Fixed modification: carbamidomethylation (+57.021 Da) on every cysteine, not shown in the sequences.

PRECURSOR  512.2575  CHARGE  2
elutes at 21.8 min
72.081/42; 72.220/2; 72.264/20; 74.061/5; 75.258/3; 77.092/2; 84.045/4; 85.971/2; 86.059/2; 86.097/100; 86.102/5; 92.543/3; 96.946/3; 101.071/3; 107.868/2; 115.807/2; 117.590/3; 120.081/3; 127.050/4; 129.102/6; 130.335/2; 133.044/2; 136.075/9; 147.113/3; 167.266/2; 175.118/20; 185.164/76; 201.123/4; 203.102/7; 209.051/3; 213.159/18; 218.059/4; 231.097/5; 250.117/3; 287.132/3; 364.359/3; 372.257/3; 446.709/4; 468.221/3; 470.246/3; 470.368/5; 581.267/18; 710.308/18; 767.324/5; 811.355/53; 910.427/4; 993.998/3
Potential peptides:
1. LVTENYER (high, 99%)
Elemental formula: C44H70N12O16 | Theoretical neutral mass: 1022.5033 Da | Matched intensity: 78% | From protein: ATP-dependent zinc metalloprotease FtsH (ftsH, A0A0K2GB75) | Residues: 552-559 | Measured neutral mass: 1022.500 Da | Residues the ladder does not order: N5-E7
Interpreted peaks:
mz,ion
72.081,imm(V)
74.061,imm(T)
84.045,imm(E-H2O)
86.097,imm(L/I)
136.075,imm(Y)
175.118,y1
185.164,a2
201.123,int. VT
203.102,int. TE-CO
213.159,b2
231.097,int. TE
287.132,y2-NH3
446.709,y7-H2O^2
581.267,y4
710.308,y5
811.355,y6
910.427,y7

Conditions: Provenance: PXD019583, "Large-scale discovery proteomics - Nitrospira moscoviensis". Sample species: Nitrospira moscoviensis. Digestion of the proteins employed trypsin. The experiment used Q Exactive as its mass spectrometer.